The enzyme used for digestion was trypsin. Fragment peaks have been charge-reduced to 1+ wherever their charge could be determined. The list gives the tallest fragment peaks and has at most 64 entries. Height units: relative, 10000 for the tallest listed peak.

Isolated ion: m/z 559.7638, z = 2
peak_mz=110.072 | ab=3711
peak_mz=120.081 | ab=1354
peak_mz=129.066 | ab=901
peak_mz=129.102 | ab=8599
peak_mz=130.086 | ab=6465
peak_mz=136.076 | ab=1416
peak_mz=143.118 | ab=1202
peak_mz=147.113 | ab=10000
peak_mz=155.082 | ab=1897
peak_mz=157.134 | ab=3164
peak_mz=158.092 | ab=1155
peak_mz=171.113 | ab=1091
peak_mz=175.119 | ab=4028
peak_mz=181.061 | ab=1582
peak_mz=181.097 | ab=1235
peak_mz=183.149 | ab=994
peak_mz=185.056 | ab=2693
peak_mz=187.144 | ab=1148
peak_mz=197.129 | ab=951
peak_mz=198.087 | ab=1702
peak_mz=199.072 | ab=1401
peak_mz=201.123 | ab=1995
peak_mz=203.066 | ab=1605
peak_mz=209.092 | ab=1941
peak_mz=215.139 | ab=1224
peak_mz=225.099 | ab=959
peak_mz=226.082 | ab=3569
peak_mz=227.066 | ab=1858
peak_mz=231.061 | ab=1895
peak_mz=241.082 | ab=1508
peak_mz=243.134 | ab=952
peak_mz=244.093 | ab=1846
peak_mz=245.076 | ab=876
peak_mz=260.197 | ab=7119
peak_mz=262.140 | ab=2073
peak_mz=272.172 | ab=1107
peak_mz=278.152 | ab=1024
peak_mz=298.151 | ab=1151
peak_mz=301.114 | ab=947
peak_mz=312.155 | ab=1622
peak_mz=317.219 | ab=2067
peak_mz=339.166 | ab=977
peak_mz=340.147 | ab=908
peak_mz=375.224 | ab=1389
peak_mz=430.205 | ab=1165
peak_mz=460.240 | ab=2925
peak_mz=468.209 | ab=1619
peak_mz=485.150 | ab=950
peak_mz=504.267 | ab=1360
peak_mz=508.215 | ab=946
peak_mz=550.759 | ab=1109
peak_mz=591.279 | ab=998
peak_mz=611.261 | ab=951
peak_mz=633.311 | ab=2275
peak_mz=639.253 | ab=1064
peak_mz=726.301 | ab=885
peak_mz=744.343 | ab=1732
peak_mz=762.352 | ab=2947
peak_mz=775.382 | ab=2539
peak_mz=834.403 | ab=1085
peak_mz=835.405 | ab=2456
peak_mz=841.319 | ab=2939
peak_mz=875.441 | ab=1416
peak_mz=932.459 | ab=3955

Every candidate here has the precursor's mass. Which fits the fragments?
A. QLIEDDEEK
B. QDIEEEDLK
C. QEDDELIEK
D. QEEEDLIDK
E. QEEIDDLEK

Select B (QDIEEEDLK).

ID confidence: 99%
Peaks accounted for:
147.113	y1
260.197	y2
375.224	y3
504.267	y4
633.311	y5
762.352	y6
875.441	y7
244.093	b2
129.102	y1-H2O
130.086	y1-NH3
744.343	y6-H2O
226.082	b2-H2O
227.066	b2-NH3
339.166	b3-H2O
340.147	b3-NH3
468.209	b4-H2O
726.301	b6-H2O
841.319	b7-H2O
550.759	precursor-H2O(2+)